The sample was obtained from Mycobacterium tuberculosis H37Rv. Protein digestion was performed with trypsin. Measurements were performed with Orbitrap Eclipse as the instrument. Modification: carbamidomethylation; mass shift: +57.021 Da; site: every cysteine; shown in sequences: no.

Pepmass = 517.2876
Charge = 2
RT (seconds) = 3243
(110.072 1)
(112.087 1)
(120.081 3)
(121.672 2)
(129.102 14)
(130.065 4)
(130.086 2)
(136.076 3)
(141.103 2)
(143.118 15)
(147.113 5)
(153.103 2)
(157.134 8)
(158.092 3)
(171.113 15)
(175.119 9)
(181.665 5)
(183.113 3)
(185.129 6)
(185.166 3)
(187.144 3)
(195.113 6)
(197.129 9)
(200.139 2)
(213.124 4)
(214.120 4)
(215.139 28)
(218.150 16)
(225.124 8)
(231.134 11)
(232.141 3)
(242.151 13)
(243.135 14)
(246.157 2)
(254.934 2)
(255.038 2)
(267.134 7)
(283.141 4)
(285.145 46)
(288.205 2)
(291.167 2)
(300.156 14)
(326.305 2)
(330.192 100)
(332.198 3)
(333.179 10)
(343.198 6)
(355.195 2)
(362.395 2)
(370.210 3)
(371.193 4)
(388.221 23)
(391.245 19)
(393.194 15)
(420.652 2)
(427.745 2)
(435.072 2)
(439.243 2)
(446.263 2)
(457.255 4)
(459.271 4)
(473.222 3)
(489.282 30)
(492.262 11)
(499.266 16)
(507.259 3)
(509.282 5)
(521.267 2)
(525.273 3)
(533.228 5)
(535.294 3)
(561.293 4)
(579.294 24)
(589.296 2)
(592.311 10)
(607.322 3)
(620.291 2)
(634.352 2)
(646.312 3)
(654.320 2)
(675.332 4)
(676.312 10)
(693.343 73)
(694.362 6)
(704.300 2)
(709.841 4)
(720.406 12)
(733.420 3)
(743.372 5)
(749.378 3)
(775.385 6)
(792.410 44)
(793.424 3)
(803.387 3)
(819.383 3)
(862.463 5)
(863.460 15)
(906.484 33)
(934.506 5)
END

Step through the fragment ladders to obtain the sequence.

For precursor m/z 517.2876 and charge 2+: neutral mass 1032.561 Da.

y ladder (C-terminus first), start = water + proton (19.018):
y1 147.113: +128.095 = K
y3 291.167: +144.054 = perhaps G + S (order unknown)
y4 388.221: +97.054 = P
y5 535.294: +147.073 = F
y6 592.311: +57.017 = G
y ion 863.460: +271.149 = an unread stretch
y ion 934.506: +71.046 = A
Intact peptide (MH+) less the final y ion: 99.06 = V

b ions, from the N-terminus, starting at a proton (1.007):
b2 171.113: +170.106 = perhaps A + V, or G + L/I (order unknown)
b3 242.151: +71.038 = A

Given the precursor mass, the b ion at 242.151 and the y ion at 592.311 break bonds that are 200.11 apart: perhaps L/I + S, or T + V (order unknown)

What the steps support is VAA[gap 200.11]GFP[gap 144.054]K; they leave the rest open.

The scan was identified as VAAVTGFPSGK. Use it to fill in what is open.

- VT: calculated 200.116, observed 200.11
- SG: calculated 144.053, observed 144.054
Peptide mass: 1032.560 Da (calculated).

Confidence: confident, 99%
Interpreted peaks:
immonium F	120.081
y1-18	129.102
y1-17	130.086
a2	143.118
y1	147.113
b2-18	153.103
b2	171.113
b3	242.151
y3	291.167
y4-18	370.210
y4-17	371.193
y4	388.221
y5	535.294
y6	592.311
y9	863.460
y10	934.506
Probably mixed in: ELVNSVSMR/2 at m/z 517.77, with y1 175.119, b2 243.135, y3 393.194, y4 492.262, y5 579.294, y7 792.410